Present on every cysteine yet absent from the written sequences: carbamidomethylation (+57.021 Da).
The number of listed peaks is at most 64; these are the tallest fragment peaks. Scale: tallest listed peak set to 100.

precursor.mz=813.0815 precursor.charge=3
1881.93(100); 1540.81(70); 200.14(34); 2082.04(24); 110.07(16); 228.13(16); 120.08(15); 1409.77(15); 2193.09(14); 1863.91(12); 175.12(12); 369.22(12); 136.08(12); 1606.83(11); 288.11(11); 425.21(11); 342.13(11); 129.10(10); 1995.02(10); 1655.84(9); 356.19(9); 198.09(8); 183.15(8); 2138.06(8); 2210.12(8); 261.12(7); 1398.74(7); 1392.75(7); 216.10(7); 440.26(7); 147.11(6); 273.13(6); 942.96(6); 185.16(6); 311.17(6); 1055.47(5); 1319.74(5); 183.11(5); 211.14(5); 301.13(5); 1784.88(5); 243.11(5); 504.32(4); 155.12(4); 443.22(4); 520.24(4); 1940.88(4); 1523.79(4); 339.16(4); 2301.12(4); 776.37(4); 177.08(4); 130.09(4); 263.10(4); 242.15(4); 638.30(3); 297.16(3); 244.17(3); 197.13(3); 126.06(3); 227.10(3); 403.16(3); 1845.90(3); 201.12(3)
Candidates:
- NIQSLPEDMPSINSCLLRPPR [0.99]
Modified residues: only the fixed ones
Chemical formula: C103H173N31O33S2
Calculated mass: 2436.2253 Da
Mass error: -1.1 ppm
Explained intensity: 67%
Measured neutral mass: 2436.223 Da
Order not fixed by the main ion series: N1-I2, P10-R18
Interpreted peaks:
y_1: 175.12
internal-SL-H2O: 183.11
internal-LP-CO: 183.15
internal-QS-H2O: 198.09
a_2: 200.14
internal-SL: 201.12
internal-LP: 211.14
internal-QS: 216.10
internal-PE: 227.10
b_2: 228.13
internal-IQ: 242.15
b_3-NH3: 339.16
internal-PED: 342.13
b_3: 356.19
y_3: 369.22
b_4-H2O: 425.21
b_4: 443.22
y_12-NH3: 1392.75
y_12: 1409.77
y_13-NH3: 1523.79
y_13: 1540.81
y_14: 1655.84
y_15: 1784.88
y_16-H2O: 1863.91
y_16: 1881.93
y_17: 1995.02
y_18: 2082.04
y_19-NH3: 2193.09
y_19: 2210.12

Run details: Species listed for the study: Spodoptera frugiperda and Trichoplusia ni. The sample: strain: Sf21; material: cells; extract: tryptic peptides, high pH reversed-phase prefractionated; method: MaxQuant Andromeda peak list, HCD FTMS. Protein digestion was performed with trypsin. Processing: isotope clusters collapsed and converted to charge 1; other peaks left as measured.